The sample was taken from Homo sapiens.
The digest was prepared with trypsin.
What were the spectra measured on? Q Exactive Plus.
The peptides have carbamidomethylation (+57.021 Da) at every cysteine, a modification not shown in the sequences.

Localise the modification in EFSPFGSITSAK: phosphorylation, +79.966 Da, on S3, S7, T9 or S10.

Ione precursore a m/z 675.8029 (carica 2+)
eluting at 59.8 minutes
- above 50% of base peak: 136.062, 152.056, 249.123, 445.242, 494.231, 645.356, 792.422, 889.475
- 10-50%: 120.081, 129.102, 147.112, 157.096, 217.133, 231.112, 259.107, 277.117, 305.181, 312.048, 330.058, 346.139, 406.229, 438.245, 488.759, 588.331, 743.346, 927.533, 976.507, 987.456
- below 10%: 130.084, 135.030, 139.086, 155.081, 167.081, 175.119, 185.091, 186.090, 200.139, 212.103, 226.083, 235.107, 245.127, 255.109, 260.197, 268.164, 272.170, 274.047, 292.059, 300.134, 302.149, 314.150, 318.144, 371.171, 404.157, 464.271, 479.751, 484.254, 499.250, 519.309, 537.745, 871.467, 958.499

The modified site is S7, giving EFSPFGS(+79.97)ITSAK. Placement on S7 fits y4 at 406.229 and y5 at 519.309; placement on T9 does not. There is a fit between y3 at 305.181, y4 at 406.229 and y5 at 519.309 and S7, and none between y3 at 305.181, y4 at 406.229 and y5 at 519.309 and S10. For y9++ at 494.231 and y9 at 987.456, S7 gives a match and placement on S3 gives none.

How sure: 0.99
Explained peaks: {"immonium F": 120.081, "y1-H2O": 129.102, "y1-NH3": 130.084, "y1": 147.112, "internal SP-CO": 157.096, "internal SP-H2O": 167.081, "internal SP": 185.091, "y2-H2O": 200.139, "internal PF-CO": 217.133, "internal FS": 235.107, "internal PF": 245.127, "a2": 249.123, "b2-H2O": 259.107, "b2": 277.117, "internal PFG": 302.149, "y3": 305.181, "b3-H2O": 346.139, "y4": 406.229, "y9-H3PO4++": 445.242, "y10-H3PO4++": 488.759, "y9++": 494.231, "y5": 519.309, "y10++": 537.745, "y6-H3PO4": 588.331, "y7-H3PO4": 645.356, "y8-H3PO4": 792.422, "y9-H3PO4": 889.475, "y10-H3PO4": 976.507, "y9": 987.456}